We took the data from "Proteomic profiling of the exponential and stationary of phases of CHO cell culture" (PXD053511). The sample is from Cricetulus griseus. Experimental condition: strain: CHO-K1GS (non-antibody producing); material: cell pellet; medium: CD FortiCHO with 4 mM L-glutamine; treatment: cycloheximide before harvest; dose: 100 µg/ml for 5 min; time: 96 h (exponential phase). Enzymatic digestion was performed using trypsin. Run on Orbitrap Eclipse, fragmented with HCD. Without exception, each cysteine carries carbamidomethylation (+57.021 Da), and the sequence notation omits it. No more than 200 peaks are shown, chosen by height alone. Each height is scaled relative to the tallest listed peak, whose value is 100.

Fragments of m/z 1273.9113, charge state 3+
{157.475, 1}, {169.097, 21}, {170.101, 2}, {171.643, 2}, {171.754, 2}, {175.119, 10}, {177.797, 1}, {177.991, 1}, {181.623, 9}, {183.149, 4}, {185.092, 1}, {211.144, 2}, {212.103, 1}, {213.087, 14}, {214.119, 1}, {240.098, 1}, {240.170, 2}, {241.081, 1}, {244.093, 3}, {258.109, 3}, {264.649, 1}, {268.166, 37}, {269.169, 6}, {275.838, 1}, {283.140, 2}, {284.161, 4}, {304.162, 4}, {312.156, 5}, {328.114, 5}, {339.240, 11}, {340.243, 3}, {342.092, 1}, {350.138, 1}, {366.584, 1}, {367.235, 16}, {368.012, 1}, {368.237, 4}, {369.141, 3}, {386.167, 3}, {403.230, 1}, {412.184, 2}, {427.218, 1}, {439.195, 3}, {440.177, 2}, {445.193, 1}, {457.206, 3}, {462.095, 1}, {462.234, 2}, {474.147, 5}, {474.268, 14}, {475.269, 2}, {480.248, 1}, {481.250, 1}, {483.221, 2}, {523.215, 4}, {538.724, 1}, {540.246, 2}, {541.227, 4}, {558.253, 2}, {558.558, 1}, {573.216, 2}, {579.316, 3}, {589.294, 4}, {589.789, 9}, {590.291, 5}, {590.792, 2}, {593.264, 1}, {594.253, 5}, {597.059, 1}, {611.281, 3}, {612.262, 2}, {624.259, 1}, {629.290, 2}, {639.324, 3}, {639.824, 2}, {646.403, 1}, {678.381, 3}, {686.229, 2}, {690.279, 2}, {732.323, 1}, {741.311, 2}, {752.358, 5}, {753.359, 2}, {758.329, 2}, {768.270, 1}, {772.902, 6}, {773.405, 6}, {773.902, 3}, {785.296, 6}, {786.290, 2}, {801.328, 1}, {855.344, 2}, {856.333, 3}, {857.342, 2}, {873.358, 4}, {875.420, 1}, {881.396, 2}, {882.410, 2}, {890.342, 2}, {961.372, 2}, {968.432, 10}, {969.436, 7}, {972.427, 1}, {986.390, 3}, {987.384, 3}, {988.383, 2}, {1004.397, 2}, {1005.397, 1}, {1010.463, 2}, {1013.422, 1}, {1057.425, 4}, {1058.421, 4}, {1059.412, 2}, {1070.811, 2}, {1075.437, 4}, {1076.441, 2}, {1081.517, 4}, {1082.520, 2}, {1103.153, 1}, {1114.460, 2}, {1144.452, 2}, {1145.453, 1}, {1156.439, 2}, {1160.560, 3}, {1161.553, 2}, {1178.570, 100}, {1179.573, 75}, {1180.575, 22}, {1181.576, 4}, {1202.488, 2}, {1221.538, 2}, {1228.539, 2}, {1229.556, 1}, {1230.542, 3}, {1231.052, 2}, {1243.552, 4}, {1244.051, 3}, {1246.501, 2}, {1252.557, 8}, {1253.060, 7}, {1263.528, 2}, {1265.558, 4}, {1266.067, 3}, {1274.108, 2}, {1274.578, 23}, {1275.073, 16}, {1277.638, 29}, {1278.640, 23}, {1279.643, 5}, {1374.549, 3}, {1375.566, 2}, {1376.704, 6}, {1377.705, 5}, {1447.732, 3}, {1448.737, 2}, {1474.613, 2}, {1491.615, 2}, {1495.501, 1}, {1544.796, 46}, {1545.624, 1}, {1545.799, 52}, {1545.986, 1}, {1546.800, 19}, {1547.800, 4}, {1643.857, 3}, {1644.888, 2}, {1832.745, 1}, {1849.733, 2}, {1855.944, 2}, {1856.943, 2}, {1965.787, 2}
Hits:
1. QEQATAEDMASTEVNEDDPDVPAVVPLSEYDAVER (confidence 0.99)
Modifications: none | Monoisotopic mass: 3818.6953 Da | Precursor error: +4.4 ppm | Matched intensity: 78% | Bond coverage: 28 of 34 | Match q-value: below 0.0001
Assigned peaks: int PA at 169.097, int PA 13C at 170.101, y(1) at 175.119, int PL-CO at 183.149, int DP-CO at 185.092, int PL at 211.144, int DP at 213.087, int VN at 214.119, b(2)-H2O at 240.098, b(2)-NH3 at 241.081, int NE at 244.093, b(2) at 258.109, int VPA at 268.166, int VPA 13C at 269.169, y(2) at 304.162, int PDV at 312.156, int DDP at 328.114, int YDA at 350.138, int VPAV at 367.235, int VPAV 13C at 368.237, b(3)-NH3 at 369.141, b(3) at 386.167, y(3) at 403.230, int PLSE at 427.218, b(4)-H2O at 439.195, b(4)-NH3 at 440.177, b(4) at 457.206, int NEDD at 474.147, y(4) at 474.268, y(4) 13C at 475.269, int PDVPA at 480.248, b(5)-H2O at 540.246, b(5)-NH3 at 541.227, b(5) at 558.253, int PDVPAV at 579.316, y(5) at 589.294, y(10)++ at 589.789, y(10)++ 13C at 590.291, y(10)++ 13C2 at 590.792, b(6)-H2O at 611.281, b(6)-NH3 at 612.262, b(6) at 629.290, y(11)++ at 639.324, y(11)++ 13C at 639.824, b(7)-NH3 at 741.311, y(6) at 752.358, y(6) 13C at 753.359, b(7) at 758.329, y(14)++ at 772.902, y(14)++ 13C at 773.405, y(14)++ 13C2 at 773.902, b(8)-H2O at 855.344, b(8)-NH3 at 856.333, b(8)-NH3 13C at 857.342, b(8) at 873.358, y(7) at 881.396, y(8) at 968.432, y(8) 13C at 969.436, b(9)-H2O at 986.390, b(9) at 1004.397, b(9) 13C at 1005.397, b(10)-H2O at 1057.425, b(10)-H2O 13C at 1058.421, b(10) at 1075.437, b(10) 13C at 1076.441, y(9) at 1081.517, y(9) 13C at 1082.520, b(11)-H2O at 1144.452, b(11)-H2O 13C at 1145.453, y(10)-H2O at 1160.560, y(10)-H2O 13C at 1161.553, y(10) at 1178.570, y(10) 13C at 1179.573, y(10) 13C2 at 1180.575, y(10) 13C3 at 1181.576, b(12)-NH3 at 1246.501, b(12) at 1263.528, y(11) at 1277.638, y(11) 13C at 1278.640, y(11) 13C2 at 1279.643, b(13)-H2O at 1374.549, y(12) at 1376.704, y(12) 13C at 1377.705, y(13) at 1447.732, y(13) 13C at 1448.737, b(14)-NH3 at 1474.613, b(14) at 1491.615, y(14) at 1544.796, y(14) 13C at 1545.799, y(14) 13C2 at 1546.800, y(14) 13C3 at 1547.800, y(15) at 1643.857, b(17) at 1849.733, y(17) at 1855.944, y(17) 13C at 1856.943